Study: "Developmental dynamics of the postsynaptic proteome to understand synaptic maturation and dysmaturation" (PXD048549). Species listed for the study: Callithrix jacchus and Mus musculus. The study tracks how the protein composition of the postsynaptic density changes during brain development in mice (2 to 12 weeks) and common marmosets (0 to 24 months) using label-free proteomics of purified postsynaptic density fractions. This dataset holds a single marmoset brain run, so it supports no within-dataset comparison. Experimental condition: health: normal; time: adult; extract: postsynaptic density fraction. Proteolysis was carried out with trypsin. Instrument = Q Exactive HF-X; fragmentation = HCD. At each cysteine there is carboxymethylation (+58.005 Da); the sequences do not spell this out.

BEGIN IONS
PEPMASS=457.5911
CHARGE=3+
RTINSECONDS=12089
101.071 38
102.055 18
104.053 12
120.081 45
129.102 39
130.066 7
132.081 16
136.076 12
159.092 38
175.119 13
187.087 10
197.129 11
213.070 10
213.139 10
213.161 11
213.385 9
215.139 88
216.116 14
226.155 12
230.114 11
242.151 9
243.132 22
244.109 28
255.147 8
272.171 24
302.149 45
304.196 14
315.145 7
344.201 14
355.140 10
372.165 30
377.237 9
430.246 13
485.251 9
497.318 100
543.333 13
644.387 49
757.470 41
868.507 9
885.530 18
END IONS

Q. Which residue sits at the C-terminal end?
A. R = arginine.

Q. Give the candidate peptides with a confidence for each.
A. LEGWQLFPKPR (prob. 99%)

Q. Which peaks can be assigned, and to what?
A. Q immonium (101.071), E immonium (102.055), F immonium (120.081), W immonium (159.092), y1 (175.119), a2 (215.139), internal-PK (226.155), internal-QL (242.151), b2 (243.132), internal-GW (244.109), y2-17 (255.147), y2 (272.171), internal-WQ (315.145), internal-GWQ (372.165), internal-GWQL (485.251), y4 (497.318), y5 (644.387), y6 (757.470), y7-17 (868.507), y7 (885.530)

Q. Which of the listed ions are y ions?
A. y1, y2, y4, y5, y6 and y7.